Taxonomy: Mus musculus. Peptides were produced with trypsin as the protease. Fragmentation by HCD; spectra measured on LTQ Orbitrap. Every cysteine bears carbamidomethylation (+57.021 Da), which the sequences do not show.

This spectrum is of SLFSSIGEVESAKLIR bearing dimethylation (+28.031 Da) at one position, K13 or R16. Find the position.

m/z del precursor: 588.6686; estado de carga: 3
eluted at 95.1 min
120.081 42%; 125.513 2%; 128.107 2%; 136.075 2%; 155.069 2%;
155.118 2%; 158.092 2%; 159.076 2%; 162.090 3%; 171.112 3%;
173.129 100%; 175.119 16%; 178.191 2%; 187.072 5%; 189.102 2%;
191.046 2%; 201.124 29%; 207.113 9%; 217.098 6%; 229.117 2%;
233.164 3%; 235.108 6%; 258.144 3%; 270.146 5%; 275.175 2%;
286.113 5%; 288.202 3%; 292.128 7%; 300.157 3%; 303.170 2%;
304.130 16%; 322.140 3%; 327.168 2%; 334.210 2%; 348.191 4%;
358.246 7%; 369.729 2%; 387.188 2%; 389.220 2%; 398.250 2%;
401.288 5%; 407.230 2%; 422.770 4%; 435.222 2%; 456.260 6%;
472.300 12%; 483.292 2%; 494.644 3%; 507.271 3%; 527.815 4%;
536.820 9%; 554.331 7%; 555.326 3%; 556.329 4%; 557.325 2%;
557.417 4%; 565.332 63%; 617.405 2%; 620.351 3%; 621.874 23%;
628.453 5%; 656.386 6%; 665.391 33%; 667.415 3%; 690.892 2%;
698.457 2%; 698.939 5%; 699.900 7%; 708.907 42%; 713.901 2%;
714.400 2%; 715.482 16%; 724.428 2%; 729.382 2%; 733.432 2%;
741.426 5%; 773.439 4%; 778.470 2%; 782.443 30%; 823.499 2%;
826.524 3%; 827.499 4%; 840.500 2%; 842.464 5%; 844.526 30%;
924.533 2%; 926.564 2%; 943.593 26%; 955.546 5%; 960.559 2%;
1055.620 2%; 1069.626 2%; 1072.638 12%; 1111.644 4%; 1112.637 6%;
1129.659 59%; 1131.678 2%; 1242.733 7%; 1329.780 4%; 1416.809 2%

The modification resides on K13; written in full, SLFSSIGEVESAK[Dimethyl]LIR. Evidence: y1 at 175.119, y2 at 288.202 and y3 at 401.288. Fits K13. Does not fit R16.

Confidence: probable
Explained peaks: imm. F at 120.081, y1-NH3 at 158.092, internal SA at 159.076, internal IG at 171.112, a2 at 173.129, y1 at 175.119, internal GE at 187.072, b2 at 201.124, internal FS-CO at 207.113, internal FS-H2O at 217.098, internal EV at 229.117, internal FS at 235.108, internal SIG at 258.144, y2 at 288.202, internal IGE at 300.157, internal FSS-H2O at 304.130, internal FSS at 322.140, b3 at 348.191, y6 2+ at 358.246, internal SIGE at 387.188, y3 at 401.288, a4 at 407.230, y7 2+ at 422.770, b4 at 435.222, y8 2+ at 472.300, y9-H2O 2+ at 527.815, y9 2+ at 536.820, y10-H2O 2+ at 556.329, y4 at 557.417, y10 2+ at 565.332, y11 2+ at 621.874, y5 at 628.453, y12-H2O 2+ at 656.386, y12 2+ at 665.391, y6-NH3 at 698.457, y13-H2O 2+ at 699.900, y13 2+ at 708.907, y6 at 715.482, y14-H2O 2+ at 773.439, y14 2+ at 782.443, y7-H2O at 826.524, y7-NH3 at 827.499, y7 at 844.526, y8-NH3 at 926.564, y8 at 943.593, y9-NH3 at 1055.620, y9 at 1072.638, y10-H2O at 1111.644, y10-NH3 at 1112.637, y10 at 1129.659, y11 at 1242.733, y12 at 1329.780, y13 at 1416.809